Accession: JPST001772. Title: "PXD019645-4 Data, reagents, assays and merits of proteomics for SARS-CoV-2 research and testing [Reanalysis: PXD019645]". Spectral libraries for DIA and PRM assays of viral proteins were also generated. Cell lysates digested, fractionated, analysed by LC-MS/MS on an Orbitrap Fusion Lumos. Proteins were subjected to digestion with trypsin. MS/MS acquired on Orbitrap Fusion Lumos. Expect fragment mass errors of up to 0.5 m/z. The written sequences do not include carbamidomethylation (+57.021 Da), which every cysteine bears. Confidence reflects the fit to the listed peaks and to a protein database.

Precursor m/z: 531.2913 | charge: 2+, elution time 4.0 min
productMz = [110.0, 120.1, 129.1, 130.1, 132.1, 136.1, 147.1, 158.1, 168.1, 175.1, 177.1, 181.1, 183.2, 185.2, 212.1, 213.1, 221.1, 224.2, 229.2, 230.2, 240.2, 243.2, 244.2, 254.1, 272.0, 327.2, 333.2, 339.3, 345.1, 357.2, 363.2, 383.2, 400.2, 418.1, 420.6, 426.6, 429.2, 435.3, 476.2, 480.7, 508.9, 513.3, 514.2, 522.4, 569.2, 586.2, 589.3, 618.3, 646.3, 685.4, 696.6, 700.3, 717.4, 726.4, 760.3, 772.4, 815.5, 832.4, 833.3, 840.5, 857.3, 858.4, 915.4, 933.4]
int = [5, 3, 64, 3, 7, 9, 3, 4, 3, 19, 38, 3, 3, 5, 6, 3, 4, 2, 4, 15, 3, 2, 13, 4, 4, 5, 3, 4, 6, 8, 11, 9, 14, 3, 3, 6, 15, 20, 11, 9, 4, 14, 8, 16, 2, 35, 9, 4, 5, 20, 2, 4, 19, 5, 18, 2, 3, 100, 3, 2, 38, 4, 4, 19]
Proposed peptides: {"KTFVGEPQR": "confident, 99%"}
Chemical formula: C47H76N14O14
Calculated mass: 1060.5665 Da
Matched intensity: 41%
Bond coverage: 6 of 8
Observed mass: 1060.568 Da
Order taken from the database: G5-E6, P7-Q8
Annotation:
mz,ion
120.1,immonium F
158.1,y1-NH3
175.1,y1
212.1,b2-H2O
230.2,b2
383.2,y3-NH3
400.2,y3
476.2,b4
522.4,parent-H2O²⁺
569.2,y5-NH3
586.2,y5
685.4,y6
815.5,y7-NH3
832.4,y7
833.3,y7 isotope
915.4,y8-H2O
933.4,y8